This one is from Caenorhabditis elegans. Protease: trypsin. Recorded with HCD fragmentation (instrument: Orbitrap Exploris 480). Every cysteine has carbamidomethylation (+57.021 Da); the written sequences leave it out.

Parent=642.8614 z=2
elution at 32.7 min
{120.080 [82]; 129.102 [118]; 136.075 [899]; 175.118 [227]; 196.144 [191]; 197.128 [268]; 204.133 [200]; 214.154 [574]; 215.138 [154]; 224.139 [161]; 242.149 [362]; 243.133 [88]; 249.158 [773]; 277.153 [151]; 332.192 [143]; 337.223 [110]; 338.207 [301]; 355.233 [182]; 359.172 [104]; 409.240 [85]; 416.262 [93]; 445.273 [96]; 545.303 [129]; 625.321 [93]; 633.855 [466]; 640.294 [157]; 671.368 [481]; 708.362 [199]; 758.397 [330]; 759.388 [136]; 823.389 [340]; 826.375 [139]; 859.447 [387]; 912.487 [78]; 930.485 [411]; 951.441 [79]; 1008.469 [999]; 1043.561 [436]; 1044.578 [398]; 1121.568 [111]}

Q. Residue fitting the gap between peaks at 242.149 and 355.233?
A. The peaks are 113.084 apart, matching leucine or isoleucine (L/I) with residue mass 113.084.

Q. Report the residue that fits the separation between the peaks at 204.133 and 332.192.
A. The gap is 128.059, which matches glutamine (Q), residue mass 128.059.

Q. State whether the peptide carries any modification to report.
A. No, there is none to report.

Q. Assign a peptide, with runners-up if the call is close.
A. {"QLLATSPELQGK": "confident"}

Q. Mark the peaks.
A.
214.15	a2
671.37	y6
633.86	precursor-H2O^2
1043.56	y10
930.49	y9
859.45	y8
242.15	b2
758.40	y7
338.21	b3-NH3
204.13	y2
355.23	b3
224.14	b2-H2O
215.14	EL-CO internal
332.19	y3
129.10	y1-H2O
1121.57	b11-NH3
337.22	b3-H2O
445.27	y4
243.13	EL internal
409.24	b4-NH3